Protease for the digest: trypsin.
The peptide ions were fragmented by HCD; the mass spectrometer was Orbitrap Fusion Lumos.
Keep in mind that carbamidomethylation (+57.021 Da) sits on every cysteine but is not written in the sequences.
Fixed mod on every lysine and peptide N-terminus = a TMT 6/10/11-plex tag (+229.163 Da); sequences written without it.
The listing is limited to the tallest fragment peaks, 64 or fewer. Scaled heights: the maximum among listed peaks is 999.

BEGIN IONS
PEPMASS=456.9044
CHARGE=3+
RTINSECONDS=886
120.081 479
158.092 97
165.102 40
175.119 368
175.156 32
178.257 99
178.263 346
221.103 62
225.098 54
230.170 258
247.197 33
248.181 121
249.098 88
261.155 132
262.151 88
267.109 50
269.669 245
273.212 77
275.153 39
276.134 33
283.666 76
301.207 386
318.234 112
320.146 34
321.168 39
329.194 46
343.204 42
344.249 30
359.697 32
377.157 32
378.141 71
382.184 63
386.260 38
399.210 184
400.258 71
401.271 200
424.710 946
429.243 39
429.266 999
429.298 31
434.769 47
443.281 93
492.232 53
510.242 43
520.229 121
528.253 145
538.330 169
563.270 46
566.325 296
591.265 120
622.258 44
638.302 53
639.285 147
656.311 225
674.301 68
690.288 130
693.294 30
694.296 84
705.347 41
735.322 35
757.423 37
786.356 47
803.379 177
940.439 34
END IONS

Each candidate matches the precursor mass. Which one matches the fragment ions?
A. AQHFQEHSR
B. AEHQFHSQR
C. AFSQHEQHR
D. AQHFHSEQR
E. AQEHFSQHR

Option A.

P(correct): 0.99
Peak labels:
imm(F) 120.081
y1-NH3+ 158.092
y1+ 175.119
internal-HS 225.098
whole tag 230.170
internal-EH-H2O 249.098
y2+ 262.151
internal-EH 267.109
a1+ 273.212
b3-NH3++ 275.153
internal-FQ 276.134
b3++ 283.666
b1+ 301.207
y5-NH3++ 320.146
y3-NH3+ 382.184
y3+ 399.210
a2+ 401.271
b2+ 429.266
y4-H2O+ 510.242
y4+ 528.253
a3+ 538.330
b3+ 566.325
y5-H2O+ 638.302
y5-NH3+ 639.285
y5+ 656.311
y6-NH3+ 786.356
y6+ 803.379
y7+ 940.439